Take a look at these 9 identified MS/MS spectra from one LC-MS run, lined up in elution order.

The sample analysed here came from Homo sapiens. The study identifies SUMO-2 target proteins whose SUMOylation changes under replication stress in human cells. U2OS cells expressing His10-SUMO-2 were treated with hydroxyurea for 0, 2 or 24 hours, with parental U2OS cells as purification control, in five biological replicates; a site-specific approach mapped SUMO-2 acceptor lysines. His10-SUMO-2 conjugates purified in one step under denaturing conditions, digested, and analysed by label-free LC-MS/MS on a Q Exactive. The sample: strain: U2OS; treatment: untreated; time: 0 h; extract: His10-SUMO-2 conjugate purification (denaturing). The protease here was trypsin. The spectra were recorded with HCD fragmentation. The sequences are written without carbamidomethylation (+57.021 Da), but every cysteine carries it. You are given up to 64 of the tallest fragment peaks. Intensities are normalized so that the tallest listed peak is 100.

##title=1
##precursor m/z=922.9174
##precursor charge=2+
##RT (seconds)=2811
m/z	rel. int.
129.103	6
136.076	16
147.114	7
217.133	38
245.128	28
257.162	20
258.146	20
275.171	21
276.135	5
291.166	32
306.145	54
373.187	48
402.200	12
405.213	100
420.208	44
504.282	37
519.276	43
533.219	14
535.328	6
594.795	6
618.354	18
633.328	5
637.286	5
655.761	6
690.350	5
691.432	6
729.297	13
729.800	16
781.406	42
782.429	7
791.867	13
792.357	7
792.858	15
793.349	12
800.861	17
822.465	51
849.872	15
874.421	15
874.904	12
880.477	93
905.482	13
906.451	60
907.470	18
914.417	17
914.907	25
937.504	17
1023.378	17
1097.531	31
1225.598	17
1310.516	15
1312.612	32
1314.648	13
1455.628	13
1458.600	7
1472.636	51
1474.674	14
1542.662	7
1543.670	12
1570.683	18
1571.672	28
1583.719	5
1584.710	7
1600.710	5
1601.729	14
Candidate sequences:
- PFQCSQCDMRFIQK [0.99]
Protein: Zinc finger protein 148 (ZNF148, Q9UQR1)
Location: 198-211
Precursor neutral mass: 1843.820 Da
Order not shown by the fragments: P1-F2
Matched peaks:
* 822.465 = y6+
* 1472.636 = y11+
* 373.187 = b3+
* 217.133 = a2+
* 1312.612 = y10+
* 1097.531 = y8+
* 245.128 = b2+
* 275.171 = y2+
* 258.146 = y2-NH3+
* 257.162 = y2-H2O+
* 1570.683 = b12+
* 1023.378 = b8+
* 800.861 = y12++
* 1225.598 = y9+
* 937.504 = y7+
* 914.417 = p-NH3++
* 729.800 = b11++ iso1
* 849.872 = b13++
* 1310.516 = b10+
* 533.219 = b4+
* 791.867 = y12-H2O++
* 1455.628 = y11-NH3+
* 729.297 = b11++
* 147.114 = y1+
* 792.357 = y12-NH3++
* 535.328 = y4+
* 691.432 = y5+
* 129.103 = y1-H2O+
* 655.761 = b10++
* 1600.710 = y12+

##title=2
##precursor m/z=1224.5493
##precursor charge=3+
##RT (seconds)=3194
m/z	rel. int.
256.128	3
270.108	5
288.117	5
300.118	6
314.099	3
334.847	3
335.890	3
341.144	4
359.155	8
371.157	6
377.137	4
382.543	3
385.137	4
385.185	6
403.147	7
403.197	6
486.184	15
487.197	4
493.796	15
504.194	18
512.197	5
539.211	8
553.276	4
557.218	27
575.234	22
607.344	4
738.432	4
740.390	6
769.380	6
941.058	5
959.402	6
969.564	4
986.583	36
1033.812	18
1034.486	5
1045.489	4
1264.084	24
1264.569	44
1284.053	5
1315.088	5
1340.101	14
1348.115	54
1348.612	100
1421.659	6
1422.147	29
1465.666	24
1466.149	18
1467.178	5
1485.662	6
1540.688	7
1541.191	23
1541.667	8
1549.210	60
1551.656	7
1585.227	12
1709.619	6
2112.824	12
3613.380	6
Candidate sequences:
- ADTDTAPASFPAPGCCENCGISFSGDGTQRQRLK [0.90]
Protein: Methyl-CpG-binding domain protein 1 (MBD1, Q9UIS9)
Location: 118-151
Precursor neutral mass: 3670.626 Da
Order not shown by the fragments: A1-T3, P7-S9, P11-A12, P13-I21, S22-D26, G27-K34
Matched peaks:
* 1348.612 = y24++ iso1
* 1549.210 = y28++
* 1348.115 = y24++
* 986.583 = y8+
* 557.218 = b6-H2O+
* 1264.084 = y22++
* 1541.191 = y28-NH3++ iso1
* 575.234 = b6+
* 504.194 = b5+
* 486.184 = b5-H2O+
* 493.796 = y8++
* 1540.688 = y28-NH3++
* 403.147 = b4+
* 959.402 = b10-H2O+
* 1421.659 = y25++
* 740.390 = y13++
* 403.197 = internal-PASF
* 270.108 = b3-H2O+
* 288.117 = b3+
* 385.137 = b4-H2O+
* 969.564 = y8-NH3+
* 256.128 = internal-PAS

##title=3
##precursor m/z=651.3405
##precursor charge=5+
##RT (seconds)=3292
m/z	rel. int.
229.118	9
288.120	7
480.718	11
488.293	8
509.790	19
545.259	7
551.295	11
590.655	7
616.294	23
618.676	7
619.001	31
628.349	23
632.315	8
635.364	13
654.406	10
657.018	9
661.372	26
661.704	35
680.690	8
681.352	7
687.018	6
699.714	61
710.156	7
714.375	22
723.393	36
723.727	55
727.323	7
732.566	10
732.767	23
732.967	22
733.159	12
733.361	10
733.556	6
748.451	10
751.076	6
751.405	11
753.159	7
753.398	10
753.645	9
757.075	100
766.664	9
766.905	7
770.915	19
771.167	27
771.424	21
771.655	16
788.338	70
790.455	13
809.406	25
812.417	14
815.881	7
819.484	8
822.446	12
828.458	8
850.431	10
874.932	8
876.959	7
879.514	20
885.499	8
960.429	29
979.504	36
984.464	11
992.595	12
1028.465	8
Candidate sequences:
- [Carbamyl]-EAGTKEEPVTADVINPMALRQREELREK [0.90]
Protein: U4/U6.U5 tri-snRNP-associated protein 1 (SART1, O43290)
Location: 143-170
Precursor neutral mass: 3251.666 Da
Order not shown by the fragments: E1-E7, P8-V9, P16-K28
Matched peaks:
* 757.075 = y19+++
* 788.338 = b7+
* 699.714 = y17+++
* 723.727 = y18+++ iso1
* 723.393 = y18+++
* 661.704 = y16+++ iso1
* 661.372 = y16+++
* 628.349 = y15+++
* 822.446 = y21+++
* 984.464 = b9+
* 733.361 = b14-H2O++
* 828.458 = y13++
* 876.959 = y14-NH3++
* 288.120 = internal-TAD
* 590.655 = y14+++

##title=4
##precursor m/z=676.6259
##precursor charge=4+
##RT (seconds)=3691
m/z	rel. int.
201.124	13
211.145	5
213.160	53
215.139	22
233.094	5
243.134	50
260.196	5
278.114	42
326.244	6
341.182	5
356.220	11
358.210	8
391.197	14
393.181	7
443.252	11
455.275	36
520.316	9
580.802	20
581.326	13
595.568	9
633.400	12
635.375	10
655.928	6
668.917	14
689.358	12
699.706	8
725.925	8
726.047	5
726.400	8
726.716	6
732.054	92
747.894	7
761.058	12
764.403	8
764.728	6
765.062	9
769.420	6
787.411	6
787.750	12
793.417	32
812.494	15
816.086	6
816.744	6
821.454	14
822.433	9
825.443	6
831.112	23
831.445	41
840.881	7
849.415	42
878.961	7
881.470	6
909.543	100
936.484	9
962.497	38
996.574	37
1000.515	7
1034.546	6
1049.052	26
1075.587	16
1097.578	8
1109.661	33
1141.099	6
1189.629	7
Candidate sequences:
- VIIPSPPKDDSPQLSEELRRAVEK [0.90]
Protein: Zinc finger protein 462 (ZNF462, Q96JM2)
Location: 1743-1766
Precursor neutral mass: 2702.474 Da
Order not shown by the fragments: V1-I2, S11-K24
Matched peaks:
* 732.054 = y19+++
* 213.160 = b2+
* 831.445 = y22+++ iso1
* 793.417 = y21+++
* 1049.052 = y18++
* 831.112 = y22+++
* 821.454 = y14++
* 761.058 = y20+++
* 936.484 = y16++
* 1097.578 = y19++
* 699.706 = y18+++
* 878.961 = y15++
* 1000.515 = y17++
* 1189.629 = y21++
* 769.420 = y13-NH3++
* 326.244 = b3+
* 1141.099 = y20++
* 341.182 = internal-PKD

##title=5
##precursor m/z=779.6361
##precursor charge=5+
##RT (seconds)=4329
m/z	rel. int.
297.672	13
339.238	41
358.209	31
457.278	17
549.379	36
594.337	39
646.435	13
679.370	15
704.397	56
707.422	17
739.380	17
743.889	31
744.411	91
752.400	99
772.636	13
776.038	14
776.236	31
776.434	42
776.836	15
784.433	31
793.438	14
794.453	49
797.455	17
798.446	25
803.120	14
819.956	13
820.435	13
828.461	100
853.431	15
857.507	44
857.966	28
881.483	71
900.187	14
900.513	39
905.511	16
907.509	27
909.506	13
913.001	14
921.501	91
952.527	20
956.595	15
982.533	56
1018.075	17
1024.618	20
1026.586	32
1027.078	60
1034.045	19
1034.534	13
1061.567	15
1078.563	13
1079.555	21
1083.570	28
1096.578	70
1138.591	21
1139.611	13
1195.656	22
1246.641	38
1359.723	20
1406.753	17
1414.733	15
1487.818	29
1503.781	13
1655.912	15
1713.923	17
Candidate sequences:
- KLYALDVRVNSLDPAWPIKPLPPNVNTSSIHVNPK with an M+1 precursor [0.90]
Protein: Pre-mRNA cleavage complex 2 protein Pcf11 (PCF11, O94913)
Location: 130-164
Precursor neutral mass: 3893.144 Da (M+1 peak)
Order not shown by the fragments: K1-D6, V7-D13, P14-A15, P17-K19, P20-L21, P23-N24, N33-K35
Matched peaks:
* 828.461 = b15++
* 752.400 = y14++
* 921.501 = b16++
* 744.411 = b13++
* 881.483 = y8+
* 1096.578 = y10+
* 982.533 = y9+
* 704.397 = b6+
* 794.453 = y7+
* 776.434 = y7-H2O+
* 339.238 = internal-PIK
* 594.337 = y5+
* 549.379 = internal-PIKPL
* 776.236 = p-NH3^5 iso1
* 784.433 = b14-NH3++
* 358.209 = y3+
* 743.889 = y14-NH3++
* 1487.818 = b13+
* 1195.656 = y11+
* 1079.555 = y10-NH3+
* 1713.923 = y16+
* 1018.075 = y19-NH3++
* 457.278 = y4+
* 797.455 = b21+++
* 1406.753 = y13+
* 707.422 = y6+
* 1655.912 = b15+
* 776.038 = p-NH3^5
* 1078.563 = y10-H2O+
* 819.956 = b15-NH3++
* 1503.781 = y14+
* 297.672 = y5++

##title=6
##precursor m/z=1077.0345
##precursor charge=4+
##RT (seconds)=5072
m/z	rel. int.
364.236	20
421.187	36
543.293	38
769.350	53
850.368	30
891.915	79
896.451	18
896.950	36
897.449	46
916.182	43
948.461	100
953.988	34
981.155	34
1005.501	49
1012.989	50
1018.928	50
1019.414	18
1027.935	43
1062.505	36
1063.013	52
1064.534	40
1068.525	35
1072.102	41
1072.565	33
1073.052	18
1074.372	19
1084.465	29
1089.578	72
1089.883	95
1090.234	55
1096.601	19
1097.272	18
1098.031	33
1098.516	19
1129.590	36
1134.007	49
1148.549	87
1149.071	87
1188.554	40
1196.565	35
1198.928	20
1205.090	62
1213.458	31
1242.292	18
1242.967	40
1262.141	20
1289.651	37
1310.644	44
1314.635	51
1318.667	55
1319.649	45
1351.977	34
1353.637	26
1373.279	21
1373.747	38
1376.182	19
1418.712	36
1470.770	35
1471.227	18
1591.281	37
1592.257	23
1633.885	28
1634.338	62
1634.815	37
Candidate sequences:
- LHLSYCNHVTDQSINLLTAVGTTTRDSLTEINLSDCNK with an M+1 precursor [0.90]
Protein: Lysine-specific demethylase 2B (KDM2B, Q8NHM5)
Location: 1243-1280
Precursor neutral mass: 4304.109 Da (M+1 peak)
Order not shown by the fragments: L1-H2, S4-Q12, S13-I14, G21-I31, N32-D35, C36-K38
Matched peaks:
* 948.461 = b16++
* 1148.549 = y21++
* 891.915 = b15++
* 1205.090 = y22++
* 1318.667 = y24++
* 769.350 = b13-H2O++
* 1063.013 = y19++ iso1
* 1012.989 = y18++
* 1062.505 = y19++
* 421.187 = y3+
* 1418.712 = y26++
* 1196.565 = y22-NH3++
* 1351.977 = y36+++
* 1098.031 = y20++
* 850.368 = y7+
* 364.236 = b3+

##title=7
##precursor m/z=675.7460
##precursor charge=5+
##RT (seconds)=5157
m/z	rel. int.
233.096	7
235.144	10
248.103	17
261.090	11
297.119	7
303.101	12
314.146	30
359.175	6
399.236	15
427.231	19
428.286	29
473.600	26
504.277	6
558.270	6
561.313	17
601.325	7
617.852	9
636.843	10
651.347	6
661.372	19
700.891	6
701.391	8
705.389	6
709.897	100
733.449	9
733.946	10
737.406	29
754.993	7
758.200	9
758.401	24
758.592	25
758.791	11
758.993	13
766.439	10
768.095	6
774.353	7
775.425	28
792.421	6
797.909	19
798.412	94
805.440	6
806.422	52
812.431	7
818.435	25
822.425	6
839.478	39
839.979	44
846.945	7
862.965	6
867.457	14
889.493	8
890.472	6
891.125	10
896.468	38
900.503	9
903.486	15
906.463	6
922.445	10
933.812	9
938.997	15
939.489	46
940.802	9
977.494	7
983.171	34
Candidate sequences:
- AQNIMESFENPFRMFLPSLGHRAPVSQAAK with an M+1 precursor [0.90]
Protein: Exosome complex component 10 (EXOSC10, Q01780)
Location: 681-710
Precursor neutral mass: 3373.694 Da (M+1 peak)
Order not shown by the fragments: A1-N3, P11-M14, G20-V25, S26-K30
Matched peaks:
* 709.897 = y14++
* 939.489 = y25+++
* 839.979 = y16++
* 896.468 = y24+++
* 983.171 = y26+++
* 314.146 = b3+
* 737.406 = y20+++
* 775.425 = y21+++
* 473.600 = y14+++
* 818.435 = y22+++
* 661.372 = y13++
* 427.231 = b4+
* 561.313 = y11++
* 399.236 = y4-H2O+
* 867.457 = y23+++
* 261.090 = internal-ME
* 766.439 = y15++
* 617.852 = y12++
* 701.391 = y14-NH3++
* 774.353 = b7+
* 297.119 = b3-NH3+
* 233.096 = internal-ME-CO
* 792.421 = internal-PFRMFL
* 504.277 = y5+
* 558.270 = b5+
* 359.175 = internal-NIM
* 700.891 = y14-H2O++

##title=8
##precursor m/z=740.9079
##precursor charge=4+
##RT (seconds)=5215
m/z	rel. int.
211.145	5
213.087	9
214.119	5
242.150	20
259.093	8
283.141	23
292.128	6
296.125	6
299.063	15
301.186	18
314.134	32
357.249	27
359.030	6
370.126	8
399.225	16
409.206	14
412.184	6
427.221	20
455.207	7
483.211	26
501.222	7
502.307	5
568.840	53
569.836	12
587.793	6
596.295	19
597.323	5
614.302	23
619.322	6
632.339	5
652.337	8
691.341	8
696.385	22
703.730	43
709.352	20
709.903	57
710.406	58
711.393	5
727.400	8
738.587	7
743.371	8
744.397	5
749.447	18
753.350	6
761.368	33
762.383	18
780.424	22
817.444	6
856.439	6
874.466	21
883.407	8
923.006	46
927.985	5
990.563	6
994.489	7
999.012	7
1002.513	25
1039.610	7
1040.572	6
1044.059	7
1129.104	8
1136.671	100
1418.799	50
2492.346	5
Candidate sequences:
- EEELLFLQLPDTLPGQPPTQDIKPIK with an M+1 precursor [0.90]
Protein: DNA-directed RNA polymerase III subunit RPC4 (POLR3D, P05423)
Location: 263-288
Precursor neutral mass: 2959.602 Da (M+1 peak)
Order not shown by the fragments: E3-L4, P10-L13, P14-Q16, P18-K23, P24-K26
Matched peaks:
* 1136.671 = y10+
* 710.406 = y13++ iso1
* 709.903 = y13++
* 568.840 = y10++
* 1418.799 = y13+
* 923.006 = y17++
* 761.368 = b6+
* 314.134 = internal-PDT
* 357.249 = y3+
* 483.211 = b4-H2O+
* 1002.513 = b8+
* 283.141 = internal-PGQ
* 614.302 = b5+
* 874.466 = b7+
* 242.150 = internal-LQ
* 427.221 = internal-LPDT
* 596.295 = b5-H2O+
* 213.087 = internal-PD
* 743.371 = b6-H2O+
* 259.093 = b2+
* 370.126 = b3-H2O+
* 1039.610 = y9+
* 501.222 = b4+
* 856.439 = b7-H2O+
* 296.125 = internal-PDT-H2O
* 211.145 = internal-LP

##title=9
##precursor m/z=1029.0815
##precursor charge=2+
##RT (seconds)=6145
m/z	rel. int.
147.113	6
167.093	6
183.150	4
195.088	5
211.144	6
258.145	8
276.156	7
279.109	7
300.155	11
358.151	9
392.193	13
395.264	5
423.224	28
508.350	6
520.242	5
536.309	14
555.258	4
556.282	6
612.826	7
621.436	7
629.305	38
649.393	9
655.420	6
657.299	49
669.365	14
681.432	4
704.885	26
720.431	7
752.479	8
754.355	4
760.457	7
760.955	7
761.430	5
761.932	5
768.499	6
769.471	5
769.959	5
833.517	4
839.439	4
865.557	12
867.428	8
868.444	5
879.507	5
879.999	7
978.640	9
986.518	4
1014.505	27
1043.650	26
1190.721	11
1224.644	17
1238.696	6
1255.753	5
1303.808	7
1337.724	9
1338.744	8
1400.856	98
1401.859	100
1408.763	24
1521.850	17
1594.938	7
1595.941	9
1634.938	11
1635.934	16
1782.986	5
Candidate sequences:
- DAIYGHPLFPLLALIFEK [0.99]
Protein: Homeobox protein Meis1 (MEIS1, O00470)
Location: 76-93
Precursor neutral mass: 2056.148 Da
Order not shown by the fragments: D1-I3
Matched peaks:
* 1401.859 = y12+ iso1
* 1400.856 = y12+
* 657.299 = b6+
* 629.305 = a6+
* 423.224 = y3+
* 1014.505 = b9+
* 1043.650 = y9+
* 704.885 = b13++
* 1408.763 = b13+
* 1224.644 = b11+
* 1521.850 = b14+
* 1635.934 = b15+ iso1
* 669.365 = b12++
* 536.309 = y4+
* 300.155 = b3+
* 1190.721 = y10+
* 1634.938 = b15+
* 358.151 = internal-YGH
* 1337.724 = b12+
* 1595.941 = y14+ iso1
* 649.393 = y5+
* 258.145 = y2-H2O+
* 867.428 = b8+
* 760.955 = y13-NH3++
* 1303.808 = y11+
* 760.457 = y13-H2O++
* 1594.938 = y14+
* 612.826 = b11++
* 276.156 = y2+
* 720.431 = y6+
* 621.436 = internal-PLLALI
* 147.113 = y1+
* 508.350 = internal-PLLAL
* 211.144 = internal-PL
* 167.093 = internal-GH-CO
* 556.282 = b10++
* 395.264 = internal-PLLA
* 520.242 = b5+
* 879.507 = y15++
* 761.932 = b14++ iso1
* 195.088 = internal-GH
* 761.430 = b14++
* 769.471 = y13++
* 986.518 = a9+
* 681.432 = internal-PLFPLL
* 183.150 = internal-PL-CO
* 754.355 = b7+
* 833.517 = y7+
* 839.439 = a8+